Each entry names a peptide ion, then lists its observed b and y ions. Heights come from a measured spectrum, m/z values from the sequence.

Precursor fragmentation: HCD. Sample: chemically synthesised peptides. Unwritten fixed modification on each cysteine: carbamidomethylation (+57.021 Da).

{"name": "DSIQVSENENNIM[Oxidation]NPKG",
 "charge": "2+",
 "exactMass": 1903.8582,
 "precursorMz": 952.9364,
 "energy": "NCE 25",
 "mass": [203.066, 204.134, 301.187, 316.150, 415.230, 444.209, 543.277, 562.265, 630.309, 675.349, 681.801, 731.336, 759.352, 789.392, 795.365, 851.907, 873.395, 895.423, 903.435, 915.420, 1002.437, 1032.478, 1116.480, 1146.521, 1230.523, 1275.563, 1343.607, 1362.595, 1461.664],
 "i": [6, 10, 80, 30, 55, 100, 77, 55, 12, 22, 3, 10, 7, 20, 48, 9, 7, 3, 35, 2, 12, 23, 3, 43, 5, 23, 9, 97, 22],
 "annotation": ["b(2)", "y(2)", "y(3)", "b(3)", "y(4)", "b(4)", "b(5)", "y(5)", "b(6)", "y(6)", "y(12)(2+)", "y(13)(2+)", "b(7)", "y(7)", "y(14)(2+)", "y(15)(2+)", "b(8)", "y(16)(2+)", "y(8)", "b(16)(2+)", "b(9)", "y(9)", "b(10)", "y(10)", "b(11)", "y(11)", "b(12)", "y(12)", "y(13)"]}

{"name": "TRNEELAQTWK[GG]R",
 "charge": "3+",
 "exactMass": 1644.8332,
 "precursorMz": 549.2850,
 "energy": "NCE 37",
 "mass": [175.119, 315.646, 352.696, 372.188, 417.257, 501.242, 603.336, 630.284, 704.384, 743.368, 814.405, 832.442, 903.480, 942.464],
 "i": [29, 9, 3, 6, 17, 26, 36, 100, 59, 48, 36, 35, 15, 7],
 "annotation": ["y(1)", "b(5)(2+)", "y(4)(2+)", "b(6)(2+)", "y(2)", "b(4)", "y(3)", "b(5)", "y(4)", "b(6)", "b(7)", "y(5)", "y(6)", "b(8)"]}

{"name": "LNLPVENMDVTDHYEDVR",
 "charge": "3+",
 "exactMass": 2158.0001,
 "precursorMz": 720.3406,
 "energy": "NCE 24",
 "mass": [175.119, 228.134, 274.187, 341.218, 690.298, 747.320, 811.841, 818.379, 861.375, 909.902, 943.417, 966.444, 1023.465, 1034.454, 1133.522, 1248.549],
 "i": [1, 54, 17, 13, 1, 3, 7, 1, 9, 100, 1, 14, 2, 2, 1, 1],
 "annotation": ["y(1)", "b(2)", "y(2)", "b(3)", "y(11)(2+)", "y(12)(2+)", "y(13)(2+)", "y(6)", "y(14)(2+)", "y(15)(2+)", "b(16)(2+)", "y(16)(2+)", "y(17)(2+)", "y(8)", "y(9)", "y(10)"]}

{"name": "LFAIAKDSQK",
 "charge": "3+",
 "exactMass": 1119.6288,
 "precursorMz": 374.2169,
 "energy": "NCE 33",
 "mass": [147.113, 261.160, 275.171, 303.166, 332.197, 338.685, 362.203, 395.227, 430.745, 477.230, 504.280, 605.325, 676.362, 789.446, 860.484],
 "i": [38, 20, 6, 5, 11, 10, 24, 9, 11, 42, 4, 30, 100, 33, 10],
 "annotation": ["y(1)", "b(2)", "y(2)", "y(5)(2+)", "b(3)", "y(6)(2+)", "y(3)", "y(7)(2+)", "y(8)(2+)", "y(4)", "y(9)(2+)", "y(5)", "y(6)", "y(7)", "y(8)"]}